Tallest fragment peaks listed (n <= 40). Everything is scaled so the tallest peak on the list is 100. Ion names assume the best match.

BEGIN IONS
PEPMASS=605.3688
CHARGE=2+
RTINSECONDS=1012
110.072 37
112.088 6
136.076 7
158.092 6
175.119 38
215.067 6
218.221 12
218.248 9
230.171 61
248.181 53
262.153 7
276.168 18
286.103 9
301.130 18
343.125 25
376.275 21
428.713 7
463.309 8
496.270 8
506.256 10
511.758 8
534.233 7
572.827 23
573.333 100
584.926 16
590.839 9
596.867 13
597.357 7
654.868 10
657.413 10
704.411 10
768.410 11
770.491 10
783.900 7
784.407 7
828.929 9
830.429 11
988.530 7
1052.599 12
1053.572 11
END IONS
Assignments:
175.119 → y1 +R
657.413 → b4
770.491 → b5 +I
158.092 → y1-NH3
110.072 → Imm-H
112.088 → Imm-R-NH3
230.171 → intact tag
Best hit: (+229.16)-SQLVIHQR 80% or (+229.16)-SNLIIHQR 10%
Another sequence also explains some of the peaks.
Observed mass: 1208.723 Da

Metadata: This sample is of Rattus norvegicus origin. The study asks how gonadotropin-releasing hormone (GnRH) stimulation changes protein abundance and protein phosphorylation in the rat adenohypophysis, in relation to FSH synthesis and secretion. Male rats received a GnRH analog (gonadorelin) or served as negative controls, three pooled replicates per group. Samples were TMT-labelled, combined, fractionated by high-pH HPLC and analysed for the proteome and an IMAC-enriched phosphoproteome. The sample: material: adenohypophysis; multiplexed conditions: negative control and GnRH (gonadorelin) treated. The peptides result from digestion with trypsin. Mass spectrometer: Q Exactive HF. Fragmentation method: HCD.